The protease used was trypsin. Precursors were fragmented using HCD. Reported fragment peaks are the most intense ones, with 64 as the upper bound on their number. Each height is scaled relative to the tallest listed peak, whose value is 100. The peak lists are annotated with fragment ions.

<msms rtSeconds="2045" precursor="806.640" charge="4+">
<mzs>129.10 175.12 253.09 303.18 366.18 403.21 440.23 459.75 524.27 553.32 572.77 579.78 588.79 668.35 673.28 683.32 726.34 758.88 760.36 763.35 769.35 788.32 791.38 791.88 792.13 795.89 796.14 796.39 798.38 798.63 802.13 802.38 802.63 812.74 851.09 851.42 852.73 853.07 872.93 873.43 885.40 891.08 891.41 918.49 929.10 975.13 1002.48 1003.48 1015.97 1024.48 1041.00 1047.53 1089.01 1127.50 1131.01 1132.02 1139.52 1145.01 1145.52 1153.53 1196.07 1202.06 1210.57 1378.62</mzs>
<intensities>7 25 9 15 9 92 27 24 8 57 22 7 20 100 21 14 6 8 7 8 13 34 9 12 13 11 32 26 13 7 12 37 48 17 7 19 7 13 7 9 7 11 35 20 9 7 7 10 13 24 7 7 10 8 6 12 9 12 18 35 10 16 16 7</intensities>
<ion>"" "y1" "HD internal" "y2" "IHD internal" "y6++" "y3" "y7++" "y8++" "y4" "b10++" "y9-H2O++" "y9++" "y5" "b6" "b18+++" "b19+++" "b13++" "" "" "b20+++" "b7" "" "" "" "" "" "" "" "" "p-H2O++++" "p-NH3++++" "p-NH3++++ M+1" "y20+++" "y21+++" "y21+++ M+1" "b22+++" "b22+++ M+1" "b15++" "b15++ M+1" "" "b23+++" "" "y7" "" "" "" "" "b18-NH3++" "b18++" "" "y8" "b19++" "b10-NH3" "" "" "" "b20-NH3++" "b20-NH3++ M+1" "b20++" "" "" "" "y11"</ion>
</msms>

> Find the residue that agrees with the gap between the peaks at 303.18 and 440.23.
Taking the difference yields 137.05, in agreement with histidine (H), residue mass 137.06.

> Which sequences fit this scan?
{"(carb)-SAAREDDSIRPFKVETSDEEIHDLHQR": "99%"}

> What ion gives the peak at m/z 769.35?
The m/z 769.35 peak is b20+++, meaning the first 20 residues (SAAREDDSIRPFKVETSDEE), charge 3+.

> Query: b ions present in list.
b6, b7, b10, b13, b15, b18, b19, b20, b22 and b23.

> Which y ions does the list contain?
y1, y2, y3, y4, y5, y6, y7, y8, y9, y11, y20 and y21.

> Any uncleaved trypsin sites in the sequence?
Yes, 2; the enzyme did not cut after R4 and K13.